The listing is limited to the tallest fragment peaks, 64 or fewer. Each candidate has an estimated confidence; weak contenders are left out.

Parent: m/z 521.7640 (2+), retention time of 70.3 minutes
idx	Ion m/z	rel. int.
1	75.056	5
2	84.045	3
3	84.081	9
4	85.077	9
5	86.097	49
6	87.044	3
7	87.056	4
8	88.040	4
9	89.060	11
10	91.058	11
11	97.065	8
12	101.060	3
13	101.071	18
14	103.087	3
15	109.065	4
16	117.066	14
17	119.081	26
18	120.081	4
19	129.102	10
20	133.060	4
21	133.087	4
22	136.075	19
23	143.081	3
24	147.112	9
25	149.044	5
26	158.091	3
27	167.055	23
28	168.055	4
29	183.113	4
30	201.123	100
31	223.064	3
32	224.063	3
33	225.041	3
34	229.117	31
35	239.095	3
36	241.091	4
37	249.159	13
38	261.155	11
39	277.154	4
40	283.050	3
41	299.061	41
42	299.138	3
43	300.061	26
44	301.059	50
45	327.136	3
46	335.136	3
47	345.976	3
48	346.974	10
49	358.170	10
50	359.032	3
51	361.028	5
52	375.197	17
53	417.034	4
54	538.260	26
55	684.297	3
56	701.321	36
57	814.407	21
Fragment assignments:
y1 +K: 147.112
y3 +GG: 261.155
y4 +N: 375.197
y5 +Y: 538.260
y6 +Y: 701.321
y7 +L: 814.407
b2 +DL: 229.117
y1-H2O: 129.102
y4-NH3: 358.170
y6-NH3: 684.297
a1: 88.040
a2: 201.123
internal LY-CO: 249.159
internal LY: 277.154
internal YNG: 335.136
K-NH3 immonium: 84.081
L/I immonium: 86.097
N immonium: 87.056
Y immonium: 136.075
Top candidate: DLLYYNGGK
Posterior probability: 99%
Close rivals: none found
Mods: none
Chemical formula: C48H71N11O15
Theoretical neutral mass: 1041.5131 Da
Error: +0.3 ppm
Share of listed intensity explained: 53%
Cleavages seen: 6 of 8
Source protein: Glycine--tRNA ligase (CHLRE_05g233800v5, A0A2K3DRT1)
Position in protein: 268-276
Taxon: Chlamydomonas reinhardtii
Precursor neutral mass: 1041.513 Da
Order not shown by the fragments: D1-L2

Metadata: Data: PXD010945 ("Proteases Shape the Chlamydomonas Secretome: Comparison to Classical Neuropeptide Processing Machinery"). The sample originates from Chlamydomonas reinhardtii. Sample details: material: soluble secretome of mating gametes; extract: SDS-PAGE gel slice, tryptic digest. The protein sample was treated with trypsin for digestion. MS/MS acquired on Orbitrap Fusion.